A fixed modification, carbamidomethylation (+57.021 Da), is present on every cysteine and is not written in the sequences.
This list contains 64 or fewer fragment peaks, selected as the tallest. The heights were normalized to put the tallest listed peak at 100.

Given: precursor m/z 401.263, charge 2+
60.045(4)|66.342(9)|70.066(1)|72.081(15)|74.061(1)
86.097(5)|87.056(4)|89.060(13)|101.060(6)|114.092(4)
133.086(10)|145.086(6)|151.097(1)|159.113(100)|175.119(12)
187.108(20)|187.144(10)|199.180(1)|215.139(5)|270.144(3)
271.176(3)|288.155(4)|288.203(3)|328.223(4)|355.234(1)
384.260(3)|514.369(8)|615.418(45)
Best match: SVTILIR
Conf.: 95%
PTMs: none; Bond coverage: 4 of 6
Fragment annotation: a1 at 60.045 | immonium V at 72.081 | immonium T at 74.061 | immonium L/I at 86.097 | a2 at 159.113 | y1 at 175.119 | b2 at 187.108 | int(TI-CO) at 187.144 | int(TI) at 215.139 | b3-H2O at 270.144 | y2-NH3 at 271.176 | b3 at 288.155 | y2 at 288.203 | int(TIL) at 328.223 | y3-NH3 at 384.260 | y4 at 514.369 | y5 at 615.418

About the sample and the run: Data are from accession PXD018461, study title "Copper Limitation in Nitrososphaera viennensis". Organism: Nitrososphaera viennensis EN76. Experimental condition: strain: EN76; material: cells; treatment: copper limitation (TETA chelator); time: 13 days; extract: TRIzol protein extract. Protease: trypsin. Instrument: Q Exactive Plus. Peaks come from MaxQuant's processed lists, in which most multiply charged fragments are given as 1+.